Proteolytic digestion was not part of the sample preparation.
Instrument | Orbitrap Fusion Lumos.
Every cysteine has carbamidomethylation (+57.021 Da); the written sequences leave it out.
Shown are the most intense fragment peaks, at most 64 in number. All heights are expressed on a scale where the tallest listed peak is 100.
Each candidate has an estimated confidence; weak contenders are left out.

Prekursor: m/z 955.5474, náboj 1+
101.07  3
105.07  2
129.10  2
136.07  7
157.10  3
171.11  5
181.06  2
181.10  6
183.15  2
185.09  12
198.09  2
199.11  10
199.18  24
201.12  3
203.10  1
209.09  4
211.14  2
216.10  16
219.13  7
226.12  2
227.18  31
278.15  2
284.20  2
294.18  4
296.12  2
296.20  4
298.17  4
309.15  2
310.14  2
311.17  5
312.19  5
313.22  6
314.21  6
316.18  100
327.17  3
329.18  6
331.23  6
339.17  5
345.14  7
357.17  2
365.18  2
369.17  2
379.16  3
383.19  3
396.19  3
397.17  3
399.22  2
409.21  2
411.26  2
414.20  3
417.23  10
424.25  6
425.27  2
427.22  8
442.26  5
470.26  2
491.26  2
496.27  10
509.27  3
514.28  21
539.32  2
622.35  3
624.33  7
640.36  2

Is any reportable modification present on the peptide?
The answer is no.

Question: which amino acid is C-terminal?
Leucine or isoleucine (L/I)

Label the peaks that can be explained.
219.13 → y2
316.18 → y3
417.23 → y4
514.28 → y5
227.18 → b2
314.21 → b3
442.26 → b4
539.32 → b5
640.36 → b6
201.12 → y2-H2O
298.17 → y3-H2O
399.22 → y4-H2O
496.27 → y5-H2O
624.33 → y6-H2O
424.25 → b4-H2O
622.35 → b6-H2O
199.18 → a2
157.10 → int PS-CO
171.11 → int PT-CO
181.10 → int PT-H2O
185.09 → int PS
198.09 → int SQ-H2O
199.11 → int PT
216.10 → int SQ
226.12 → int QP
309.15 → int QPT-H2O
311.17 → int LSQ-H2O
327.17 → int QPT
329.18 → int LSQ
383.19 → int PTPS
414.20 → int SQPT
101.07 → immonium Q

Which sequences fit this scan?
ILSQPTPSL
Probability correct: 99%
Could also be: none in contention

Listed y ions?
y2, y3, y4 and y5.

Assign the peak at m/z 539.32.
m/z 539.32 is due to b5, that is, the first 5 residues (ILSQP), charge 1+.